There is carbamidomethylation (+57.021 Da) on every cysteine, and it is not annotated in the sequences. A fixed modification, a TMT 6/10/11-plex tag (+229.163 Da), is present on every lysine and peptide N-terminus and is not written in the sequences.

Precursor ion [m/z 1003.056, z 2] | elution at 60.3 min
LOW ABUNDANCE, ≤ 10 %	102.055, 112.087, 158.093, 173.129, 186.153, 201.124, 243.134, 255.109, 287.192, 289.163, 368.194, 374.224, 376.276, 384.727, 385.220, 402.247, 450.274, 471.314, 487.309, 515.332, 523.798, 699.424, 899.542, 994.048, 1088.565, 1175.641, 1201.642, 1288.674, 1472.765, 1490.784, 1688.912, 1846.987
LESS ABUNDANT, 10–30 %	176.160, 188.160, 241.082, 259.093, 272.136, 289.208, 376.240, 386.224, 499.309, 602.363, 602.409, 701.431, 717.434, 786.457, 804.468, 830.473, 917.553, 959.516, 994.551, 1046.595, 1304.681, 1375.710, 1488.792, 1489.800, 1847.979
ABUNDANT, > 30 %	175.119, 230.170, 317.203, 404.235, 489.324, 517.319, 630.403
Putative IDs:
#1 SSLISSLEEEVSILNR	99%
Modified residues: only the fixed ones; Formula: C83[13C]4H150N21[15N]O31; Bond coverage: 15 of 15; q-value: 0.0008; Protein match: Nuclear mitotic apparatus protein 1 (Numa1, E9Q7G0); Residues: 1220-1235; Species: Mus musculus
What each peak is:
| m/z | ion |
|---|---|
| 175.119 | y1 |
| 289.163 | y2 |
| 402.247 | y3 |
| 515.332 | y4 |
| 602.363 | y5 |
| 701.431 | y6 |
| 830.473 | y7 |
| 959.516 | y8 |
| 1088.565 | y9 |
| 1201.642 | y10 |
| 1288.674 | y11 |
| 1375.710 | y12 |
| 1488.792 | y13 |
| 1688.912 | y15 |
| 317.203 | b1 |
| 404.235 | b2 |
| 517.319 | b3 |
| 630.403 | b4 |
| 717.434 | b5 |
| 804.468 | b6 |
| 917.553 | b7 |
| 1046.595 | b8 |
| 1175.641 | b9 |
| 1304.681 | b10 |
| 1490.784 | b12 |
| 158.093 | y1-NH3 |
| 272.136 | y2-NH3 |
| 385.220 | y3-NH3 |
| 386.224 | b2-H2O |
| 499.309 | b3-H2O |
| 699.424 | b5-H2O |
| 786.457 | b6-H2O |
| 899.542 | b7-H2O |
| 1472.765 | b12-H2O |
| 289.208 | a1 |
| 376.240 | a2 |
| 489.324 | a3 |
| 602.409 | a4 |
| 994.048 | precursor-H2O^2+ |
| 994.551 | precursor-NH3^2+ |
| 173.129 | int. SL-CO |
| 201.124 | int. SL |
| 241.082 | int. EE-H2O |
| 243.134 | int. LE |
| 259.093 | int. EE |
| 102.055 | immonium E |
| 112.087 | immonium R-NH3 |
| 230.170 | tag ion |
| 1489.800 | y13 13C |

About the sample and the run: The sample was taken from Mus musculus. Proteolytic enzyme: trypsin. Tandem mass spectra were obtained on Q Exactive by means of HCD fragmentation.